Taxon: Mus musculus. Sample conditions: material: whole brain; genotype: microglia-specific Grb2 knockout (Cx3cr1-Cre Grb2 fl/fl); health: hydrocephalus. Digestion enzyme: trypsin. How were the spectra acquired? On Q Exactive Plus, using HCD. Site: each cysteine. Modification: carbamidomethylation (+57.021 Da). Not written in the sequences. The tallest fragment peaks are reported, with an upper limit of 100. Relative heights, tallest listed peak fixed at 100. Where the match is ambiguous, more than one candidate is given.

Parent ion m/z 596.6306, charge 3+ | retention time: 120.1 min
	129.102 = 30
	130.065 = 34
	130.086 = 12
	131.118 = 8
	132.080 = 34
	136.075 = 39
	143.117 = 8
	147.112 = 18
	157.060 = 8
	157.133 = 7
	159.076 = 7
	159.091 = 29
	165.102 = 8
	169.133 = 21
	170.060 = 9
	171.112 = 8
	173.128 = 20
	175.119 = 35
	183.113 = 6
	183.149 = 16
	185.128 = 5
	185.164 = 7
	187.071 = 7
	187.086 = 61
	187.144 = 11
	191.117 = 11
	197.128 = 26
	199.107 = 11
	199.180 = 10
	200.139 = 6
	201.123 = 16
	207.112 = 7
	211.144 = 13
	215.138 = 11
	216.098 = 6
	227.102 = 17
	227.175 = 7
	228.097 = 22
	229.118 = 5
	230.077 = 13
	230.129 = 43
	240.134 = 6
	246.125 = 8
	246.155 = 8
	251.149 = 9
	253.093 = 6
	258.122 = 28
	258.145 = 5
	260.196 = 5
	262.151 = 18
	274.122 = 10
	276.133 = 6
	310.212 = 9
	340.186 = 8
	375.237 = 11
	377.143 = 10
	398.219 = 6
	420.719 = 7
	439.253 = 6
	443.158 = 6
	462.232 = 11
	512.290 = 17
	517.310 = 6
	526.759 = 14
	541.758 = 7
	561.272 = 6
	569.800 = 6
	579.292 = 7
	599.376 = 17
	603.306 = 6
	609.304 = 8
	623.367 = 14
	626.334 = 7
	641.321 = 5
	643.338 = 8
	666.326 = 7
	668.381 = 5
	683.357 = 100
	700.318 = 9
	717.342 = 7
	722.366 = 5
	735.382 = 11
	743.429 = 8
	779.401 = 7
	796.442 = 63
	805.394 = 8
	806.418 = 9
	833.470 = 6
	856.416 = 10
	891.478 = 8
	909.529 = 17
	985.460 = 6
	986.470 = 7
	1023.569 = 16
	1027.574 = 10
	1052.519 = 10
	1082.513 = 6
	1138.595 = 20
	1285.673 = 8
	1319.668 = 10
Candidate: AWSSAFDNLIGNHISR - secure
Precursor mass error: -2.9 ppm | Bond coverage: 13 of 15 | Protein match: Cationic amino acid transporter 3 (Slc7a3, P70423) | Position in protein: 131-146 | Neutral mass: 1786.870 Da | Order taken from the database: A1-W2, S4-A5
Fragment annotation: 159.091: immonium W | 175.119: y1 | 230.129: a2 | 258.122: b2 | 262.151: y2 | 375.237: y3 | 377.143: internal FDN | 512.290: y4 | 569.800: y10++ | 609.304: y5-NH3 | 626.334: y5 | 643.338: y11++ | 666.326: y6-NH3 | 683.357: y6 | 722.366: y13++ | 779.401: y7-NH3 | 796.442: y7 | 909.529: y8 | 1023.569: y9 | 1138.595: y10 | 1285.673: y11